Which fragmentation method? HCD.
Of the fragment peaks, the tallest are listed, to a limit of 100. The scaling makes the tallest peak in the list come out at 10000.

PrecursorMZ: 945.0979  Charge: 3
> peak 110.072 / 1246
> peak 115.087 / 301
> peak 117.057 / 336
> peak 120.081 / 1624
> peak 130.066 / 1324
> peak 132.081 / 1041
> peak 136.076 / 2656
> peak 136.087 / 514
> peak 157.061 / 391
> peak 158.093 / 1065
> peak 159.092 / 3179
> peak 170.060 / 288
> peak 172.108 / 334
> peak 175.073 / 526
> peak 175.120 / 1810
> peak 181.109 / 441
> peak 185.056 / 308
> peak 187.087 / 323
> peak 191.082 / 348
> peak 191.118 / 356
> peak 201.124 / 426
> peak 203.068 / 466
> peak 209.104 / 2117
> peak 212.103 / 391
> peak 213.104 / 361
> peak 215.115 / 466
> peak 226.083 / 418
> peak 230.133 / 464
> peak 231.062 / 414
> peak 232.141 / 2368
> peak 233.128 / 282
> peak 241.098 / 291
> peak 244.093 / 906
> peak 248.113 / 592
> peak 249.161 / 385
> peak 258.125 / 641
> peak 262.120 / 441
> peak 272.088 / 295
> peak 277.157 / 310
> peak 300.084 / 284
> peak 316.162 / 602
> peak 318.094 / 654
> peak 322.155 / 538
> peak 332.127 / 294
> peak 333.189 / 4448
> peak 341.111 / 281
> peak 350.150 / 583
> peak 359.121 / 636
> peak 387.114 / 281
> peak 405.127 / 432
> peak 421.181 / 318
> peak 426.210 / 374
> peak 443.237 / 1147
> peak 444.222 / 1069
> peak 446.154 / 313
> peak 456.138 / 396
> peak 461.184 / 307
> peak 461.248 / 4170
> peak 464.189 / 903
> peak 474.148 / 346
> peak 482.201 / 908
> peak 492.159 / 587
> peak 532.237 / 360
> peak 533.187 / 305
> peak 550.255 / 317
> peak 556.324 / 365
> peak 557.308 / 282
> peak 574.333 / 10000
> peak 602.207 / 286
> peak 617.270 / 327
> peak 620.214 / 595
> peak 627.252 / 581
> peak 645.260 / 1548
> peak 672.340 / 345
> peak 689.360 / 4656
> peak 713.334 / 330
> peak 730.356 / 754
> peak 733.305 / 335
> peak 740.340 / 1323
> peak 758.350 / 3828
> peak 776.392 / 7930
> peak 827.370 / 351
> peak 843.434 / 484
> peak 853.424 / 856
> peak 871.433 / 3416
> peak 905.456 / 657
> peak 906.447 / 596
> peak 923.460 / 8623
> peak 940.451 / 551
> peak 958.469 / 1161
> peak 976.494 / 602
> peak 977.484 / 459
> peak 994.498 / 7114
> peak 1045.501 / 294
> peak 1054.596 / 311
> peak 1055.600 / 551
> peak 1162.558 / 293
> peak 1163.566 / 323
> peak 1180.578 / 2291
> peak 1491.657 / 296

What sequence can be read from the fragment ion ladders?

The precursor sits at m/z 945.0979 with charge 3+, so the neutral mass is 2832.272 Da.

For the y series, read from the C-terminus and start from water plus a proton (19.018):
y1 175.120: +156.102 = R
y2 232.141: +57.021 = G
y3 333.189: +101.048 = T
y4 461.248: +128.059 = Q
y5 574.333: +113.085 = L/I
y6 689.360: +115.027 = D
y7 776.392: +87.032 = S
y8 923.460: +147.068 = F
y9 994.498: +71.038 = A
y10 1180.578: +186.080 = W
What remains between the final y ion and the whole peptide (MH+)? 1652.70 = a stretch that the mass alone does not identify

b series (read from the N-terminus; start 1.007, a proton):
b2 209.104: +208.097 = tentatively A + H, order unknown
b 482.201: +273.097 = tentatively C(+57.02) + L/I, or S + W, order unknown
b 645.260: +163.059 = Y
b 758.350: +113.090 = L/I
b 871.433: +113.083 = L/I
b 958.469: +87.036 = S
b 1045.501: +87.032 = S

Across the two ladders, b 1045.501 to the complement of y 1180.578: 608.21 = a stretch that the mass alone does not identify

Partial sequence: [208.097 Da][273.097 Da]YLLSS[608.21 Da]WAFSDLQTGR. Any L could be I.

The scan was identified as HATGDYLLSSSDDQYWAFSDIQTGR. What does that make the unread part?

Gap 208.097 -> HA (208.096)
Gap 273.097 -> TGD (273.096)
Gap 608.21 -> SDDQY (608.208)
Calculated mass 2832.263 Da; observed 2832.272 Da.

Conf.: 0.99
Interpreted peaks:
m/z 175.12: y1+
m/z 232.14: y2+
m/z 333.19: y3+
m/z 461.25: y4+
m/z 574.33: y5+
m/z 689.36: y6+
m/z 776.39: y7+
m/z 923.46: y8+
m/z 994.50: y9+
m/z 1180.58: y10+
m/z 209.10: b2+
m/z 482.20: b5+
m/z 645.26: b6+
m/z 758.35: b7+
m/z 871.43: b8+
m/z 958.47: b9+
m/z 1045.50: b10+
m/z 158.09: y1-NH3+
m/z 215.12: y2-NH3+
m/z 316.16: y3-NH3+
m/z 443.24: y4-H2O+
m/z 444.22: y4-NH3+
m/z 556.32: y5-H2O+
m/z 557.31: y5-NH3+
m/z 905.46: y8-H2O+
m/z 976.49: y9-H2O+
m/z 1162.56: y10-H2O+
m/z 464.19: b5-H2O+
m/z 627.25: b6-H2O+
m/z 740.34: b7-H2O+
m/z 853.42: b8-H2O+
m/z 940.45: b9-H2O+
m/z 181.11: a2+
m/z 617.27: a6+
m/z 730.36: a7+
m/z 843.43: a8+
m/z 157.06: internal SS-H2O
m/z 175.07: internal SS
m/z 185.06: internal SD-H2O
m/z 201.12: internal LS
m/z 203.07: internal SD
m/z 231.06: internal DD
m/z 244.09: internal DQ
m/z 249.16: internal YL-CO
m/z 258.13: internal WA
m/z 277.16: internal YL
m/z 300.08: internal SDD-H2O
m/z 318.09: internal SDD
m/z 322.16: internal YW-CO
m/z 350.15: internal YW
m/z 359.12: internal DDQ
m/z 405.13: internal SSDD
m/z 446.15: internal SDDQ
m/z 110.07: H immonium
m/z 120.08: F immonium
m/z 136.08: Y immonium
m/z 159.09: W immonium
m/z 1163.57: y10-H2O+ isotope